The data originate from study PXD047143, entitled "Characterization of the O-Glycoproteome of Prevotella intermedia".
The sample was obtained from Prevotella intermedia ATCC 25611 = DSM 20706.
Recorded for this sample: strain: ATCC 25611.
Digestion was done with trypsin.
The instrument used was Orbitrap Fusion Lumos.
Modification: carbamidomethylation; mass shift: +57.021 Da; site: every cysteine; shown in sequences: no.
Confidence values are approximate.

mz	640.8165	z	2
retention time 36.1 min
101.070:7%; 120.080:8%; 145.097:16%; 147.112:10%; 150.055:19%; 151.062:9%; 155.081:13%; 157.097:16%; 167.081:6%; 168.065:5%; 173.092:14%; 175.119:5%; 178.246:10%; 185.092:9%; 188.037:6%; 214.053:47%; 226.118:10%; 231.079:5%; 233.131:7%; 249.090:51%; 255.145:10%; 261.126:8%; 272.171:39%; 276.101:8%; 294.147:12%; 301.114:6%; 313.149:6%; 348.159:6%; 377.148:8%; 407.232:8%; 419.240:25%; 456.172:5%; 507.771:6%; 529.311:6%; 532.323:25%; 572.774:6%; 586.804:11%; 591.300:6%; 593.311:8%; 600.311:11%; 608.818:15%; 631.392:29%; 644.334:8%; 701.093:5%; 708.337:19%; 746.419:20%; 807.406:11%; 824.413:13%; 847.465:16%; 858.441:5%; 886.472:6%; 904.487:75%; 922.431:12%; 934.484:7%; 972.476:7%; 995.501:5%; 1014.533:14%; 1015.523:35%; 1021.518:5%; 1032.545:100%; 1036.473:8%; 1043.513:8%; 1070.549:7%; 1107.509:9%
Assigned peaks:
101.070,Imm-Q
120.080,Imm-F
175.119,y1
185.092,b2-CH4SO
231.079,b2-H2O
249.090,b2
255.145,y2-NH3
272.171,y2
276.101,M(+15.99)Q internal
313.149,b3-CH4SO
377.148,b3
419.240,y3
507.771,y9-H2O++
532.323,y4
608.818,p-CH4SO++
631.392,y5
746.419,y6
847.465,y7
886.472,y8-H2O
904.487,y8
1014.533,y9-H2O
1015.523,y9-NH3
1032.545,y9
Proposed sequence: TM(+15.99)QGTDVLFPR, 99%
PTMs: oxidation on M2
Chemical formula: C55H89N15O18S
Explained intensity: 56%
From protein: Asparagine--tRNA ligase (asnS, A0A2M8TUD0)
Protein positions: 457-467
Organism: Prevotella intermedia